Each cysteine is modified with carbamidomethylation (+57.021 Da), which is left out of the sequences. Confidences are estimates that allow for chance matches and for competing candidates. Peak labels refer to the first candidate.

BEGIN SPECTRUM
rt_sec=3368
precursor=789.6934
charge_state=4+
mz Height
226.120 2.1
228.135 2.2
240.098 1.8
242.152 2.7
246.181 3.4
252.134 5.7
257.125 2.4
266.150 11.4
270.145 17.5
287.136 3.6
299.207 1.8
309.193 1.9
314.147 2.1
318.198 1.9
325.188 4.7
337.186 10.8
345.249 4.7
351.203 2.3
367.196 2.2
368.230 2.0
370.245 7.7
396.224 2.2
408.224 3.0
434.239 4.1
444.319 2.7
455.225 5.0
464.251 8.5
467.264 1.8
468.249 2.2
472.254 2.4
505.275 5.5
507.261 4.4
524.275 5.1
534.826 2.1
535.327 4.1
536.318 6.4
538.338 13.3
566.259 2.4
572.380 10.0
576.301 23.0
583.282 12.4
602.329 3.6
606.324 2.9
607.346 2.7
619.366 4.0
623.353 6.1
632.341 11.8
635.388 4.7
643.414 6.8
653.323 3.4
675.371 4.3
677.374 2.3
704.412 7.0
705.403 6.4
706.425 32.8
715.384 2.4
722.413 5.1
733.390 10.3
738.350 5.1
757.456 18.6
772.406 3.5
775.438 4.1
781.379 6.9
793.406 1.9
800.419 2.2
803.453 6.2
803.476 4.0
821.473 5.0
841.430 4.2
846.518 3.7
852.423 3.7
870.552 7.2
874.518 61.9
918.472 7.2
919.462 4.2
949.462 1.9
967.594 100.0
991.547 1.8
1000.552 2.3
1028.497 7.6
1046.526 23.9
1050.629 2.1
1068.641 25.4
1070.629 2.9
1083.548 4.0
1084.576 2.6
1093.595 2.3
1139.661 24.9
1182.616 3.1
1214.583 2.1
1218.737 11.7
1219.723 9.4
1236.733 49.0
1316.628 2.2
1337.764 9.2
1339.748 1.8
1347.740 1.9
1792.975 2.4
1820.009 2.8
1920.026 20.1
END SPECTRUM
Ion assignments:
226.120 internal-QP
228.135 internal-LN
246.181 y2
252.134 internal-APT-H2O
257.125 internal-QQ
266.150 internal-PAP
270.145 internal-APT
287.136 internal-TGQ
299.207 b3
309.193 b7-H2O++
314.147 internal-GQQ
318.198 b7++
325.188 internal-PLN
337.186 internal-APAP
345.249 y3
367.196 internal-PAPT
368.230 internal-AKAP
370.245 b4
396.224 internal-PLNA
434.239 internal-PAPAP
444.319 y4
455.225 internal-PATGQ
464.251 internal-PPAPT
468.249 internal-PTPAT
505.275 internal-PAPAPA
534.826 y11++
538.338 b6
572.380 y6
583.282 internal-PATGQQ
635.388 b7
643.414 y7
706.425 b8
757.456 y8
775.438 y16++
803.476 b9
846.518 a10
870.552 y9
874.518 b10
967.594 y10
1084.576 y23-NH3++
1139.661 b13
1218.737 y13-H2O
1219.723 y13-NH3
1337.764 b15
1920.026 b21
Shortlist:
1. VAKAPAPAPAPPAPTPATGQQPATPLNAGAVVVK (99%)
Modifications: none | Formula: C143H235N39O41 | Mass error: -1.8 ppm | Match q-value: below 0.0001 | Protein's organism: Sordaria macrospora | Measured neutral mass: 3154.744 Da | Order not shown by the fragments: V1-K3, P5-A6, P11-A13, P14-T15, P16-T18, G19-Q21, P22-A23, G29-A30, V33-K34

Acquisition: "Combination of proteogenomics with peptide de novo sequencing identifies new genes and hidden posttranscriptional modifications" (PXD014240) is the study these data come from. Organism(s): Sordaria macrospora. The protease used was trypsin.